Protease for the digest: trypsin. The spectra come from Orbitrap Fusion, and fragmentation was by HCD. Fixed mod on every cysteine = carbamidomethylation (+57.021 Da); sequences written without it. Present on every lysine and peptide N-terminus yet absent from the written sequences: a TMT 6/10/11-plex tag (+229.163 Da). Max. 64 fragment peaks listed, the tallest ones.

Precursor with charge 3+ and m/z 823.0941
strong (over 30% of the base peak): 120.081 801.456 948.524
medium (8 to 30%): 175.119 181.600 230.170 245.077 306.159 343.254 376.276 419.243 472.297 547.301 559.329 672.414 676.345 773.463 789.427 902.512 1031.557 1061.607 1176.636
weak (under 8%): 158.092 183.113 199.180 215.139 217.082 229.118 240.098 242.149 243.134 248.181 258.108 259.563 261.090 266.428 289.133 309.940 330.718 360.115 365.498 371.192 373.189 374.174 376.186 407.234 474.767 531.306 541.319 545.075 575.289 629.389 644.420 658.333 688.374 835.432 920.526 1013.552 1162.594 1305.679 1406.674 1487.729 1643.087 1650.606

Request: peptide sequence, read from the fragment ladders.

For precursor m/z 823.0941 and charge 3+: neutral mass 2466.260 Da.

y fragments, read from the C-terminus, starting with one water and one proton (19.018):
y1 175.119: +156.101 = R
y2 306.159: +131.040 = M
y3 419.243: +113.084 = L/I
y4 547.301: +128.058 = Q
y5 676.345: +129.044 = E
y6 789.427: +113.082 = L/I
y7 902.512: +113.085 = L/I
y8 1031.557: +129.045 = E
y9 1162.594: +131.037 = M
y11 1406.674: +244.080 = a gap that fits D + E, or M(+15.99) + P (order open)
Beyond the last y ion, up to the whole peptide (MH+): 1060.59 = residues not identified by this step

b fragments, read from the N-terminus, starting with one proton (1.007):
b1 343.254: +342.247 = L/I with the terminal +229.16
b2 472.297: +129.043 = E
b3 559.329: +87.032 = S
b4 672.414: +113.085 = L/I
b5 801.456: +129.042 = E
b6 948.524: +147.068 = F
b7 1061.607: +113.083 = L/I
b8 1176.636: +115.029 = D
b9 1305.679: +129.043 = E

So the match is IESLEFLDEMELLEQLMR, and its mass works out to 2466.259 Da. Note that the steps do not separate L from I.

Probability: 0.99
Peak assignments:
F immonium	120.081
y1-NH3	158.092
y1	175.119
internal-LE-CO	215.139
internal-ES	217.082
internal-LD	229.118
tag ion	230.170
internal-EQ-H2O	240.098
internal-QL	242.149
internal-LE	243.134
internal-DE	245.077
internal-EQ	258.108
internal-EM	261.090
y2-NH3	289.133
y2	306.159
b1	343.254
internal-LEQ	371.192
internal-QLM	373.189
internal-MEL	374.174
internal-FLD	376.186
y3	419.243
b2	472.297
b3-H2O	541.319
y4	547.301
b3	559.329
a4	644.420
y5-H2O	658.333
b4	672.414
y5	676.345
a5	773.463
y6	789.427
b5	801.456
y7	902.512
a6	920.526
b6	948.524
y8-H2O	1013.552
y8	1031.557
b7	1061.607
y9	1162.594
b8	1176.636
b9	1305.679
y11	1406.674